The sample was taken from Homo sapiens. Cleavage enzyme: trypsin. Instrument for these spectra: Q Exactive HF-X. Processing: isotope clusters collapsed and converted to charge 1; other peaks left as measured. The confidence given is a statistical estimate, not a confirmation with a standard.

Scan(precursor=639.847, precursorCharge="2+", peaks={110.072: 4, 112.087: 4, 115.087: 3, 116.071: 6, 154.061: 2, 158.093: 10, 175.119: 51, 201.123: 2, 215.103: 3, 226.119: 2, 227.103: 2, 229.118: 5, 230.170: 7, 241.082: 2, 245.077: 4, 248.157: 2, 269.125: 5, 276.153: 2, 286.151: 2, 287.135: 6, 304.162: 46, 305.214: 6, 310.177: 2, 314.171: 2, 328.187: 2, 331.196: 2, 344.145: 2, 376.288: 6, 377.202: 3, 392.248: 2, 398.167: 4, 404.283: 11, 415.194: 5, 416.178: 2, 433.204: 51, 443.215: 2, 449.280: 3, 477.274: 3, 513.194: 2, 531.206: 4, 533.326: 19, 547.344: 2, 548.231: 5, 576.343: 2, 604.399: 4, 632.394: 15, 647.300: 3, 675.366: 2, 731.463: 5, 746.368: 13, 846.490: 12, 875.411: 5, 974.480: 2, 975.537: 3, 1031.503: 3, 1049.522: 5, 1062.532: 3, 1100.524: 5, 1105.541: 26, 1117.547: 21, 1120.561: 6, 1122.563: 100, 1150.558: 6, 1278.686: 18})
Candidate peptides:
1. [TMTpro]-VEVVDEER, 99%
Mods: a TMTpro tag on the N-terminus
Share of listed intensity explained: 58%
Cleavages seen: 7 of 7
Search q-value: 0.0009
From protein: Troponin I, slow skeletal muscle (TNNI1, P19237)
Protein positions: 73-80
Protein's organism: Homo sapiens
Stretches of unproven order: none
Peaks accounted for: y1 175.119, y3 433.204, y2 304.162, b2 533.326, precursor 1278.686, b3 632.394, y6 746.368, b5 846.490, b1 404.283, y1-NH3 158.093, a1 376.288, y2-NH3 287.135, cleaved tag 305.214, y7 875.411, y3-H2O 415.194, y4 548.231, int EV 229.118, b4 731.463, int DE 245.077, imm(R-NH3) 112.087, y4-NH3 531.206, a3 604.399, y5 647.300, int VD 215.103, b6 975.537, y3-NH3 416.178, y2-H2O 286.151, int EV-CO 201.123, int EVVD 443.215, int EVV 328.187, int VVD 314.171, int VDE 344.145, int EVV-H2O 310.177